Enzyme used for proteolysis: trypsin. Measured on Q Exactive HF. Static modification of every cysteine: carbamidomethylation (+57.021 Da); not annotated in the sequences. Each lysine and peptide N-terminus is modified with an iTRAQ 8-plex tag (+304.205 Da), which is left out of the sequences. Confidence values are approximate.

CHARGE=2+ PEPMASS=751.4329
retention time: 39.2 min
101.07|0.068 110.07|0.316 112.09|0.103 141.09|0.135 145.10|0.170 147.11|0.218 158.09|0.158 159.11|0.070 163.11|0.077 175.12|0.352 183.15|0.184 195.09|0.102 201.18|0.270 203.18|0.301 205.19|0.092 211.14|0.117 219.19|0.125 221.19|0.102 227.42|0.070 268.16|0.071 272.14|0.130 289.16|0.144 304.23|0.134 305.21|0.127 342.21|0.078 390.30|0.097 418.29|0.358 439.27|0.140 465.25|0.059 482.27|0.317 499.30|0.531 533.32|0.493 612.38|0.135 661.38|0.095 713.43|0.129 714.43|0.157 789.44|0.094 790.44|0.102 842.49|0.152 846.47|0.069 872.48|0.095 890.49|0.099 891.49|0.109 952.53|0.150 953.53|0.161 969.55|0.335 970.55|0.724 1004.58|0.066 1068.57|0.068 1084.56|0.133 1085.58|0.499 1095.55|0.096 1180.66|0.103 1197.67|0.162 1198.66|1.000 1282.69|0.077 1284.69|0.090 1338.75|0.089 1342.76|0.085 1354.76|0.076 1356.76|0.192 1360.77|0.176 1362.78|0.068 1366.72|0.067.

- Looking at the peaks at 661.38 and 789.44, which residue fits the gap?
  The gap amounts to 128.06; the matching residue is glutamine (Q) at residue mass 128.06.

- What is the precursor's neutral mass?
  1500.851 Da, which is the difference m/z − 1.00728 multiplied by 2.

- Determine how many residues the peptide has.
  11 residues.

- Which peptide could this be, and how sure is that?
  LDQQTLPLGGR [secure]

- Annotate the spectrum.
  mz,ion
175.12,y1
289.16,y3
499.30,y5
612.38,y6
713.43,y7
969.55,y9
1084.56,y10
418.29,b1
533.32,b2
661.38,b3
789.44,b4
890.49,b5
158.09,y1-NH3
272.14,y3-NH3
482.27,y5-NH3
952.53,y9-NH3
872.48,b5-H2O
390.30,a1
268.16,PLG internal
101.07,imm Q
112.09,imm R-NH3
891.49,b5 13C

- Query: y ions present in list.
  y1, y3, y5, y6, y7, y9 and y10.

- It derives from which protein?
  RNA-binding protein 10 (A0A8C2XTG3), residues 318 to 328; it is shared, with other genes numbering 2.